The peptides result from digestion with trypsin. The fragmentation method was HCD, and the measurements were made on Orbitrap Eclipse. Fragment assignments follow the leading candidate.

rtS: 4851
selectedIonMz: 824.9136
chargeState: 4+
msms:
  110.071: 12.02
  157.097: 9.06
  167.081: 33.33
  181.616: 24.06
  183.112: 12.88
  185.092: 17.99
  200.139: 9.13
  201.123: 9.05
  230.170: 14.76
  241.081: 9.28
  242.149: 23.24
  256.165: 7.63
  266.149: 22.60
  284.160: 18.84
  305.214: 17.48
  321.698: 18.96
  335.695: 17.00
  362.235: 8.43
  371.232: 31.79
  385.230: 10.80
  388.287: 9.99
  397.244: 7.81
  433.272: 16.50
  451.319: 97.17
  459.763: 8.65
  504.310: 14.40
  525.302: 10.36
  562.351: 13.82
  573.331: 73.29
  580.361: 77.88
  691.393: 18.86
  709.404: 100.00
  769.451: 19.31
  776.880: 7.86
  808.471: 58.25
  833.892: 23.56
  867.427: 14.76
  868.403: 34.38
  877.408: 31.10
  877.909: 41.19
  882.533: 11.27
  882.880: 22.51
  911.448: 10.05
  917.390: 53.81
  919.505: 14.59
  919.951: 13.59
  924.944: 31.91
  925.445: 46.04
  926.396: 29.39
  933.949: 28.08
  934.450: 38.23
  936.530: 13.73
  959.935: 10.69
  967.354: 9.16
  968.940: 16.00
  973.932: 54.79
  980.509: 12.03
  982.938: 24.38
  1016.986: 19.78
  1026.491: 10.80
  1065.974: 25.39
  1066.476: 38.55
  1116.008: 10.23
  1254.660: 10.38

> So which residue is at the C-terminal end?
It is lysine (K).

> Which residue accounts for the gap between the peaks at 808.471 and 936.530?
A residue mass of 128.059, that of glutamine (Q), matches the observed gap of 128.059.

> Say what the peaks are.
110.07 is immonium H, 157.10 is internal PS-CO, 167.08 is internal PS-H2O, 183.11 is internal SL-H2O, 185.09 is internal PS, 201.12 is internal SL, 242.15 is internal LQ, 266.15 is internal PSV-H2O, 284.16 is internal PSV, 305.21 is intact tag, 362.24 is b1, 397.24 is internal LPSV, 433.27 is b2, 451.32 is y1, 459.76 is y5-H2O^2+, 504.31 is b3, 525.30 is internal PSVLQ, 562.35 is y2-H2O, 573.33 is b4-H3PO4, 580.36 is y2, 691.39 is y3-H2O, 709.40 is y3, 769.45 is b6-H3PO4, 808.47 is y4, 833.89 is b13-H3PO4^2+, 867.43 is b6, 877.41 is b14-H3PO4^2+, 877.91 is b14-H3PO4^2+ isotope, 882.53 is b7-H3PO4, 882.88 is b13^2+, 917.39 is b14-H2O^2+, 919.51 is y5-NH3, 926.40 is b14^2+, 933.95 is b15-H3PO4^2+, 934.45 is b15-H3PO4^2+ isotope, 936.53 is y5, 973.93 is b15-H2O^2+, 980.51 is b7, 982.94 is b15^2+, 1065.97 is b17-H2O^2+, 1066.48 is b17-NH3^2+, 1116.01 is b18-NH3^2+, 1254.66 is b10-H3PO4

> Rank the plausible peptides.
(+304.21)-GAAS(+79.97)PVLQEDHC(+57.02)DSLPSVLQVEEK(+304.21) (confidence 0.99)

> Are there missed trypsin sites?
Zero missed sites.

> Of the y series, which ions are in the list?
y1, y2, y3, y4 and y5.